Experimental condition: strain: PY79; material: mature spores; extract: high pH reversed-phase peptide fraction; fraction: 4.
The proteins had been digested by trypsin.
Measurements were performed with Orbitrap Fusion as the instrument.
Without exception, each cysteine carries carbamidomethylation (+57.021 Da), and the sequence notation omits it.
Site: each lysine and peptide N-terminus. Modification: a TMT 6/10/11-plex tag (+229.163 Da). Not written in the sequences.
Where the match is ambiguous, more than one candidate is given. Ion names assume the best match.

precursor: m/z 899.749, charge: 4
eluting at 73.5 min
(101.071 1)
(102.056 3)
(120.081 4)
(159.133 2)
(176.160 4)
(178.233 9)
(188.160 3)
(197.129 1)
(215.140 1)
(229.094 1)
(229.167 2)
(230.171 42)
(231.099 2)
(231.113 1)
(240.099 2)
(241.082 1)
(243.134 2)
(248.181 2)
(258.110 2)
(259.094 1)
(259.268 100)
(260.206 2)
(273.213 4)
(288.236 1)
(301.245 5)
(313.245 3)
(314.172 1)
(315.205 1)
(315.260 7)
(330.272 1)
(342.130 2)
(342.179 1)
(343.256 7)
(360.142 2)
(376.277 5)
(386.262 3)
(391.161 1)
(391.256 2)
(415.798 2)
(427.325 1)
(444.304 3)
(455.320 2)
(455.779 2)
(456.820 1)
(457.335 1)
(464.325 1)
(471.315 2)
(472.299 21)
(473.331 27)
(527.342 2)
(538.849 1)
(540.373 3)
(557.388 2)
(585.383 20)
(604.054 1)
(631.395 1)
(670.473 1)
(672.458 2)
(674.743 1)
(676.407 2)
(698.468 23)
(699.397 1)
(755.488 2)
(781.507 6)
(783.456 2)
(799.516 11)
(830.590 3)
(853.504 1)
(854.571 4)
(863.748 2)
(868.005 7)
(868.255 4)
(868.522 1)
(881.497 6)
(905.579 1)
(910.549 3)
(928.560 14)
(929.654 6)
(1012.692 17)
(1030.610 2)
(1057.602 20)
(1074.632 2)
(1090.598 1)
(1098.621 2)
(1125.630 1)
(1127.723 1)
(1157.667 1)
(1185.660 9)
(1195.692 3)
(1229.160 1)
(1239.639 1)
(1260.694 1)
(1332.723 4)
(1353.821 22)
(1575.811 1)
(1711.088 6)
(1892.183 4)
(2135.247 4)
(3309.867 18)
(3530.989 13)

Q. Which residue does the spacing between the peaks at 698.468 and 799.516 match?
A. The match is threonine (T): gap 101.048, residue mass 101.048.

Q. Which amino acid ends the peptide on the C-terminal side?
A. K, lysine.

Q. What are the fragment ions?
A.
mz,ion
376.277,y_1 +K
473.331,y_2 +P
830.590,y_3 +K
415.798,y_3^2
929.654,y_4 +V
538.849,y_5^2 +M(ox)
343.256,b_1 +L
472.299,b_2 +E
585.383,b_3 +L
698.468,b_4 +L
799.516,b_5 +T
928.560,b_6 +E
1057.602,b_7 +E
1185.660,b_8 +Q
1332.723,b_9 +F
1575.811,b_11 +NE
455.320,y_2-H2O
456.820,y_4-NH3^2
1012.692,y_5-CH4SO
1127.723,y_6-CH4SO
1353.821,y_8-CH4SO
1711.088,y_9-CH4SO
781.507,b_5-H2O
910.549,b_6-H2O
315.260,a_1
444.304,a_2
557.388,a_3
670.473,a_4
1157.667,a_8
342.130,internal PED
360.142,internal TEE
391.161,internal FNE
101.071,immonium Q
102.056,immonium E
120.081,immonium F
230.171,whole tag

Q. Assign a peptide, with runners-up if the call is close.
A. LELLTEEQFNEM(ox)VKPEDM(ox)VKPK (very strong, 99%)

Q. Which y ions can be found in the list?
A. y1, y2, y3, y4 and y5.

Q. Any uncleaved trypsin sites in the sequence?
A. No, none.

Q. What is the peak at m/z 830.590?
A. That peak, m/z 830.590, is y_3: the last 3 residues (KPK), charge 1+.